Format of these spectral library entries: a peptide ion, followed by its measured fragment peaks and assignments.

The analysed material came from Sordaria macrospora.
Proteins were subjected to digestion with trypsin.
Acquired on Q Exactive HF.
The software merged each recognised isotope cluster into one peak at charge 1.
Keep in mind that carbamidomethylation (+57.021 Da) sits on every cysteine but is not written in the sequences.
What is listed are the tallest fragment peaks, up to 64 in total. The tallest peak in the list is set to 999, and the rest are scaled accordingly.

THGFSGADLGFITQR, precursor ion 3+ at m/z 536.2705
(120.081 530)(immonium F)  (129.103 76)  (130.087 41)
(132.103 49)  (136.076 94)  (147.113 83)
(149.046 51)  (167.056 50)  (173.129 310)
(175.120 232)(y1)  (177.103 123)(int. GF-CO)  (187.145 52)(int. IT-CO)
(195.090 45)(int. HG)  (199.109 73)  (201.124 118)
(205.097 48)(int. GF)  (215.139 55)(int. IT)  (227.103 131)
(230.113 56)(int. TQ)  (233.149 56)  (233.167 48)
(239.116 178)(b2)  (281.052 70)  (286.150 52)(y2-NH3)
(296.136 91)(b3)  (299.062 479)  (303.177 103)(y2)
(334.178 34)  (340.188 38)  (344.979 34)
(359.029 51)  (387.204 71)(y3-NH3)  (404.226 716)(y3)
(415.037 174)  (415.215 41)  (443.205 97)(b4)
(517.310 739)(y4)  (528.315 46)  (530.230 52)
(533.296 57)  (542.244 42)  (587.259 91)(b6)
(613.283 34)  (640.286 38)(b7-H2O)  (641.397 45)
(646.377 203)  (653.445 34)  (658.295 132)(b7)
(664.380 348)(y5)  (670.448 49)  (671.454 63)
(721.401 999)(y6)  (740.467 41)  (755.309 53)(b8-H2O)
(773.324 667)(b8)  (775.420 104)  (834.481 62)(y7)
(838.536 39)  (839.552 115)  (872.475 946)
(925.418 69)(b10-H2O)  (943.427 244)(b10)  (1053.681 59)
(1090.494 72)(b11)
Certainty: 0.99